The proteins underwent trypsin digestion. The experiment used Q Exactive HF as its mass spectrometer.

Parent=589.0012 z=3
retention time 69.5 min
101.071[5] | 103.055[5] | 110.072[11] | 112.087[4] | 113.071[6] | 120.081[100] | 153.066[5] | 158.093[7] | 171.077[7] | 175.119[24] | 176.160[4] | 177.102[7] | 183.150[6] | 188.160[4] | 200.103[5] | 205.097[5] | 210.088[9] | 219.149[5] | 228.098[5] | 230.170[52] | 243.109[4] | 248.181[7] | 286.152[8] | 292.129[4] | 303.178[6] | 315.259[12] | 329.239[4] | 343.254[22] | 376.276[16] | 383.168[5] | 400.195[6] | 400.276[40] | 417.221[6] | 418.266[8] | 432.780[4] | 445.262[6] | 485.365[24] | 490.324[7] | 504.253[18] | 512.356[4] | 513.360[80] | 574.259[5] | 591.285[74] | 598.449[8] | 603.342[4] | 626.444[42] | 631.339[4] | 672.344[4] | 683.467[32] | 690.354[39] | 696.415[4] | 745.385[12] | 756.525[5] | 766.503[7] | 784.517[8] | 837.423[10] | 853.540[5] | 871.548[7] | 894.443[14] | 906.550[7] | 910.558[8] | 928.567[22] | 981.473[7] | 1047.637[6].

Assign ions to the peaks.
m/z 175.119: y1 +R
m/z 303.178: y2 +Q
m/z 417.221: y3 +N
m/z 504.253: y4 +S
m/z 591.285: y5 +S
m/z 690.354: y6 +V
m/z 837.423: y7 +F
m/z 894.443: y8 +G
m/z 981.473: y9 +S
m/z 343.254: b1 +[TMT6plex]-L
m/z 400.276: b2 +G
m/z 513.360: b3 +L
m/z 626.444: b4 +L
m/z 683.467: b5 +G
m/z 784.517: b6 +T
m/z 871.548: b7 +S
m/z 928.567: b8 +G
m/z 158.093: y1-NH3
m/z 286.152: y2-NH3
m/z 400.195: y3-NH3
m/z 574.259: y5-NH3
m/z 672.344: y6-H2O
m/z 766.503: b6-H2O
m/z 853.540: b7-H2O
m/z 910.558: b8-H2O
m/z 315.259: a1
m/z 485.365: a3
m/z 598.449: a4
m/z 177.102: int GF-CO
m/z 205.097: int GF
m/z 243.109: int NQ
m/z 292.129: int SGF
m/z 101.071: immonium Q
m/z 112.087: immonium R-NH3
m/z 120.081: immonium F
m/z 230.170: cleaved tag

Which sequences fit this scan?
[TMT6plex]-LGLLGTSGFVSSNQR
Estimated probability: 99%